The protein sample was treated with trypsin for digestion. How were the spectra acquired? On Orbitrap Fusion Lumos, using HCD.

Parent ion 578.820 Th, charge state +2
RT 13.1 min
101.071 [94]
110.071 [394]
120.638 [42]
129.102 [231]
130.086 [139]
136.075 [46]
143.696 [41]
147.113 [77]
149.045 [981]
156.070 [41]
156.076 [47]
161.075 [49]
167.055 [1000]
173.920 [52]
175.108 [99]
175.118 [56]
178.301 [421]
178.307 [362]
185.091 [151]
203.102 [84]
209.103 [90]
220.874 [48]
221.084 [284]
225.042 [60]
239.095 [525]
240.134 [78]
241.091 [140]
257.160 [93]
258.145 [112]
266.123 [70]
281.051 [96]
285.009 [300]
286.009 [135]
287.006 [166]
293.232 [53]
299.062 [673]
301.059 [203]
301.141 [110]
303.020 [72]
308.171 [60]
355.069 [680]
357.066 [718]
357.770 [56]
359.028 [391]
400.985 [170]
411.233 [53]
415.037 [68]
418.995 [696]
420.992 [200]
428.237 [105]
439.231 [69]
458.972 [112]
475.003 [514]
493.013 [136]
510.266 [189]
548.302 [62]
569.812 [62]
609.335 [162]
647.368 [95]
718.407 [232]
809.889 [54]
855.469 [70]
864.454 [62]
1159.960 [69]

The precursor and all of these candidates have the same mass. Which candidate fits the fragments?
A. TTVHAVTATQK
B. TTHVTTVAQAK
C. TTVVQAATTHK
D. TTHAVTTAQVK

Which one? A, TTVHAVTATQK.

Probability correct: 99%
Fragment matches: y1 = 147.113; y5 = 548.302; y6 = 647.368; y7 = 718.407; y8 = 855.469; y8²⁺ = 428.237; b2 = 203.102; b4 = 439.231; b5 = 510.266; b6 = 609.335; y1-H2O = 129.102; y1-NH3 = 130.086; y2-H2O = 257.160; y2-NH3 = 258.145; b2-H2O = 185.091; b9-H2O = 864.454; a2 = 175.108; a4 = 411.233; precursor-H2O²⁺ = 569.812; Q immonium = 101.071; H immonium = 110.071